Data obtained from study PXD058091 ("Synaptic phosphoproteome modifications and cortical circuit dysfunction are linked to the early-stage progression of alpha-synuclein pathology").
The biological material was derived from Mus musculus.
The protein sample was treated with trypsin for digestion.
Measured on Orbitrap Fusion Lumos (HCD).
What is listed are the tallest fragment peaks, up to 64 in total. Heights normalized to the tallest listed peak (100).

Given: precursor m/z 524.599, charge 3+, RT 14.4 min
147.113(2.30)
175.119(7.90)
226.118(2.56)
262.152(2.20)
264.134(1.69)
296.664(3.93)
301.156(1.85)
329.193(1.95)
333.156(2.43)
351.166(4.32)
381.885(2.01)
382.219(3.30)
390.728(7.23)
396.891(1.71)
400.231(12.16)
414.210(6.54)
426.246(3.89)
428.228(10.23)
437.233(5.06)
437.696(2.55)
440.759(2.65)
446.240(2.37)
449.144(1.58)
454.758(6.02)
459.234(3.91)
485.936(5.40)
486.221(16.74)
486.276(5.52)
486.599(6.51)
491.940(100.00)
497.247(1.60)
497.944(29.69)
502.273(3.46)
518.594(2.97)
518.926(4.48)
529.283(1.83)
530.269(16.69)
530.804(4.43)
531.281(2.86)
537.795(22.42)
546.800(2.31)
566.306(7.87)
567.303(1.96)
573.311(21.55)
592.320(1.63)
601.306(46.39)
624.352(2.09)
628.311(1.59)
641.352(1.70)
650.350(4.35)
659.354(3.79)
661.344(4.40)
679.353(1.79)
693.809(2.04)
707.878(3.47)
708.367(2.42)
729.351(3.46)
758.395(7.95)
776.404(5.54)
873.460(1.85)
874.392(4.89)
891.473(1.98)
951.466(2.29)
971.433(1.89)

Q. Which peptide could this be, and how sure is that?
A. {"RQEPLRQPS(+79.97)PQR": "almost certain"}

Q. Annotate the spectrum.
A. 175.119 [y(1)]; 226.118 [internal-QP]; 382.219 [y(3)-H2O]; 390.728 [b(6)(2+)]; 400.231 [y(3)]; 414.210 [b(3)]; 446.240 [b(7)-NH3(2+)]; 454.758 [b(7)(2+)]; 491.940 [prec-H3PO4(3+)]; 518.594 [prec-H2O(3+)]; 518.926 [prec-NH3(3+)]; 530.804 [y(9)-H3PO4(2+)]; 537.795 [b(9)-H3PO4(2+)]; 566.306 [y(5)-H3PO4]; 624.352 [b(5)]; 650.350 [b(11)-H3PO4(2+)]; 659.354 [y(11)-H3PO4(2+)]; 891.473 [b(7)-NH3]

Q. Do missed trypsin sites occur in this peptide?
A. Yes, 2; the enzyme did not cut after R1 and R6.

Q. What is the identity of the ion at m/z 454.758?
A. m/z 454.758 = b(7)(2+); the first 7 residues (RQEPLRQ), charge 2+.

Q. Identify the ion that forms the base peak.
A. The peak at m/z 491.940 is prec-H3PO4(3+): the whole peptide after loss of phosphoric acid.

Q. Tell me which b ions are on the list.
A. b3, b5, b6 and b7.